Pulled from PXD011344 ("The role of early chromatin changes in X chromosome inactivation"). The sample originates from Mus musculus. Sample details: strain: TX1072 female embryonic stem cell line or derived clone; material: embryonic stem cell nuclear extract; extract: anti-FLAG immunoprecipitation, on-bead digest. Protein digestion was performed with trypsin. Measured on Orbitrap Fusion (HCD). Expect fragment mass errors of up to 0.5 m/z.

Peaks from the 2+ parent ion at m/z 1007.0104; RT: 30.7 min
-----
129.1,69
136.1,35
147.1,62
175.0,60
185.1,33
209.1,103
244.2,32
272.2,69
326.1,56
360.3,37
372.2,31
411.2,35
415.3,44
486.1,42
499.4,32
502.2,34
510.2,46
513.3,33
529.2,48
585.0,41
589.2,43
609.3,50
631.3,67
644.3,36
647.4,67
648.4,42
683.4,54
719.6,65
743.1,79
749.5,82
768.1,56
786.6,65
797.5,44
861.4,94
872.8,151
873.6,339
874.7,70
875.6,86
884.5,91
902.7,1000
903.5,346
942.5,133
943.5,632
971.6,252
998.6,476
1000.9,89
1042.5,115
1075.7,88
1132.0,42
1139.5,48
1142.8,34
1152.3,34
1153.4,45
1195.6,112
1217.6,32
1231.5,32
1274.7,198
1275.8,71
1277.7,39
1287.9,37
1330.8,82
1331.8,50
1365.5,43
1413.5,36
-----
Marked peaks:
272.2 → y2 +PR
786.6 → y8
971.6 → y10 +GQ
1330.8 → y13 +PYV
743.1 → y15++ +PG
244.2 → b2 +KN[Deamidated]
415.3 → b4 +GN
529.2 → b6 +GG
683.4 → b8 +PG
943.5 → b10 +PY
1042.5 → b11 +V
609.3 → b7-NH3
136.1 → imm Y
1331.8 → y13 isotope
Likeliest peptide: KN[Deamidated]GNGGPGPYVGQAGTATLPR
Confidence: likely
Lower-ranked matches: KNGN[Deamidated]GGPGPYVGQAGTATLPR - long shot
Same sequence; the site is what is uncertain.